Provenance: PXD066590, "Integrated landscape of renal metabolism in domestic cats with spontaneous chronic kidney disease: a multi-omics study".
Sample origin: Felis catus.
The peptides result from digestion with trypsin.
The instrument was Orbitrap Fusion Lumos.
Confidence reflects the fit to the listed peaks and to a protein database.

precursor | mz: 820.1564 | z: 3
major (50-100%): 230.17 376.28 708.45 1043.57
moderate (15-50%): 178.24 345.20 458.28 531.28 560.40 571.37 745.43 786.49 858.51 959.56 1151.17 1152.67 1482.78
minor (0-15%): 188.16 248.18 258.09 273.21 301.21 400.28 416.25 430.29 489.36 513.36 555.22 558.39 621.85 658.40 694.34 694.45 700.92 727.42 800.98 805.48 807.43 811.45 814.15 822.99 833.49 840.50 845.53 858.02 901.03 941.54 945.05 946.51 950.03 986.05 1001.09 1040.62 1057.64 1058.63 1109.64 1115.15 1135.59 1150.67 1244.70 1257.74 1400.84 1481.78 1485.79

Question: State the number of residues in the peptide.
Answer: Length: 16 residues.

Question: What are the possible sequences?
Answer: [+229.1629]-DILSSITVK[+229.1629]PC[+57.0215]PEAIK[+229.1629]
Probability: 0.99

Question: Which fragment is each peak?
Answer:
ion	m/z
cleaved tag	230.17
internal PC[+57.0215]	258.09
b1	345.20
y1	376.28
a2	430.29
b2	458.28
y2	489.36
internal PC[+57.0215]PEA	555.22
y3	560.40
b3	571.37
b4	658.40
y8^2	700.92
b9^2	708.45
b5-H2O	727.42
b5	745.43
y5	786.49
y10^2	800.98
p-H2O^3	814.15
b6-H2O	840.50
b6	858.51
y12^2	901.03
b7-H2O	941.54
y6	946.51
b13^2	950.03
b7	959.56
y14^2	1001.09
b8-H2O	1040.62
y7	1043.57
y15^2	1057.64
b8	1058.63
y8	1400.84

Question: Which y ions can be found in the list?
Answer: y1, y2, y3, y5, y6, y7, y8, y10, y12, y14 and y15.

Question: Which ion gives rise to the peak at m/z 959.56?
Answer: The signal at m/z 959.56 is annotated b7: the first 7 residues (DILSSIT), charge 1+.

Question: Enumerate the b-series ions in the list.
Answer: b1, b2, b3, b4, b5, b6, b7, b8, b9 and b13.